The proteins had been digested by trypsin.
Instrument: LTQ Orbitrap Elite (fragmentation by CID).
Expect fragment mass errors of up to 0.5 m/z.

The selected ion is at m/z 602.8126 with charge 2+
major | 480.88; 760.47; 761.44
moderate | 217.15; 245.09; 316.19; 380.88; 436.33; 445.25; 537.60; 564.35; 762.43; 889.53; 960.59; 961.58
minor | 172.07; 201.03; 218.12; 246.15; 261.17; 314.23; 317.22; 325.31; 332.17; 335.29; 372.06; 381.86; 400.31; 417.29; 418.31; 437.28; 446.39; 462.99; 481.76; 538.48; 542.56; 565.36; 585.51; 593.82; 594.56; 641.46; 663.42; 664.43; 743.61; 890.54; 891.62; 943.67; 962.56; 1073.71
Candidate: MLAEPVKTC[Carbamidomethyl]R
Posterior probability: 99%
PTMs: carbamidomethylation on C9 | Chemical formula: C50H89N15O15S2 | Explained intensity: 85% | Bond coverage: 7 of 9 | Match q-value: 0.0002 | Organism: Homo sapiens | Measured neutral mass: 1203.611 Da | Order not shown by the fragments: T8-R10
Labelled peaks: a2 (217.15), b2 (245.09), b3 (316.19), y5++ (332.17), y6++ (380.88), a4 (417.29), y3 (436.33), y3 13C (437.28), b4 (445.25), b4 13C (446.39), y8++ (480.88), y9++ (537.60), y4 (564.35), y4 13C (565.36), parent-H2O++ (593.82), y5 (663.42), y5 13C (664.43), y6 (760.47), y6 13C (761.44), y7 (889.53), y7 13C (890.54), y8 (960.59), y8 13C (961.58)